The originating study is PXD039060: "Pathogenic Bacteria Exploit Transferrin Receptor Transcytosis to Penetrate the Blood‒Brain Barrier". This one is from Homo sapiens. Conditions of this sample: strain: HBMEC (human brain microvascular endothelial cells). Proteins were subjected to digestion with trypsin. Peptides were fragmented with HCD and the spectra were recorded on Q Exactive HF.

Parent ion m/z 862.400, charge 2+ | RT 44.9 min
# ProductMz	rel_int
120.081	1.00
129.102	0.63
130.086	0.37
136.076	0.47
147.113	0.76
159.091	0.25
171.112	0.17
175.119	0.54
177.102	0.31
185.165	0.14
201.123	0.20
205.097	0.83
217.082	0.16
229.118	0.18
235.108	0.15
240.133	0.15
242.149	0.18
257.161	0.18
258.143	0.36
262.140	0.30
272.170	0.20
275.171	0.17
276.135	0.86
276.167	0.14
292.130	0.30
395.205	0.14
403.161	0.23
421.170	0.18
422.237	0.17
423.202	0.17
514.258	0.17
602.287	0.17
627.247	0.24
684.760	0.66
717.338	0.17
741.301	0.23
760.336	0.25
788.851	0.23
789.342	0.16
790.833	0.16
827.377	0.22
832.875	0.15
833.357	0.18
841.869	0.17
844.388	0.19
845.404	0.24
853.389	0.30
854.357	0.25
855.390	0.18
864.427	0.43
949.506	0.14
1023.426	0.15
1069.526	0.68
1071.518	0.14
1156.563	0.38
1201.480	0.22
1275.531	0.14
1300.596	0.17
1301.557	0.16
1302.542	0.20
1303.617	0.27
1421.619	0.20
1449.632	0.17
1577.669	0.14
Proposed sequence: FGSEFSPELQASFQK and a sodium ion in place of a proton (+21.982 Da), position not fixed by the fragments
Chance of being right: 90%
Lower-ranked matches: none found
Matched peaks: 147.113 -> y1+; 275.171 -> y2+; 422.237 -> y3+; 1069.526 -> y9+; 1156.563 -> y10+; 1303.617 -> y11+; 788.851 -> y14++; 205.097 -> b2+; 292.130 -> b3+; 421.170 -> b4+; 1302.542 -> b12+; 1449.632 -> b13+; 1577.669 -> b14+; 129.102 -> y1-H2O+; 130.086 -> y1-NH3+; 257.161 -> y2-H2O+; 258.143 -> y2-NH3+; 403.161 -> b4-H2O+; 177.102 -> a2+; 853.389 -> precursor-H2O++; 120.081 -> F immonium